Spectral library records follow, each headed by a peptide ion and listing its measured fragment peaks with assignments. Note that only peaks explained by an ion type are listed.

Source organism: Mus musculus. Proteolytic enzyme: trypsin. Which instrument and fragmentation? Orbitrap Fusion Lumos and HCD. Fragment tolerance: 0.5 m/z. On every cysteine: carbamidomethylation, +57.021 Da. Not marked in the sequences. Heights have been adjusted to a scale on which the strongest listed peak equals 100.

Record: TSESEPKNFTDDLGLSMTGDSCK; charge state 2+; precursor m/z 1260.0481
147.1 → 16 (y1+)
171.1 → 9 (b2-H2O+)
189.1 → 11 (b2+)
300.1 → 18 (b3-H2O+)
307.2 → 36 (y2+)
318.1 → 12 (b3+)
387.0 → 15 (b4-H2O+)
394.2 → 70 (y3+)
395.1 → 10 (y3+ iso1)
509.2 → 12 (y4+)
516.2 → 18 (b5-H2O+)
534.2 → 13 (b5+)
566.2 → 63 (y5+)
667.2 → 71 (y6+)
668.2 → 15 (y6+ iso1)
798.2 → 50 (y7+)
799.0 → 10 (y7+ iso1)
855.4 → 12 (b8-H2O+)
873.4 → 24 (b8+)
885.3 → 100 (y8+)
886.3 → 32 (y8+ iso1)
944.9 → 14 (y17++)
984.6 → 16 (y18-H2O++)
993.6 → 87 (y18++)
1055.3 → 11 (y10+)
1251.3 → 24 (precursor-H2O++)
1283.5 → 12 (y12+)
1646.7 → 14 (y15+)
Confidence: firm, 99%

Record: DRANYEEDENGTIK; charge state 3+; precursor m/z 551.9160
136.1 → 60 (Imm-Y)
147.0 → 34 (y1+)
375.2 → 23 (b6++)
457.3 → 89 (b4+)
458.2 → 23 (b4+ iso1)
532.3 → 26 (y5+)
620.2 → 100 (b5+)
621.3 → 36 (b5+ iso1)
661.3 → 33 (y6+)
749.3 → 64 (b6+)
776.4 → 68 (y7+)
887.4 → 23 (y8-H2O+)
905.4 → 69 (y8+)
906.4 → 51 (y8+ iso1)
Confidence: firm, 99%

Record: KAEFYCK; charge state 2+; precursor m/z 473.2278
120.1 → 11 (Imm-F)
129.2 → 98 (y1-H2O+)
136.1 → 13 (Imm-Y)
147.1 → 25 (y1+)
183.1 → 12 (b2-NH3+)
200.1 → 11 (b2+)
289.2 → 12 (y2-H2O+)
307.2 → 52 (y2+)
464.6 → 85 (precursor-H2O++)
470.2 → 27 (y3+)
617.2 → 27 (y4+)
639.3 → 13 (b5+)
728.3 → 21 (y5-H2O+)
746.3 → 46 (y5+)
747.2 → 17 (y5+ iso1)
817.3 → 100 (y6+)
818.3 → 43 (y6+ iso1)
Confidence: firm, 99%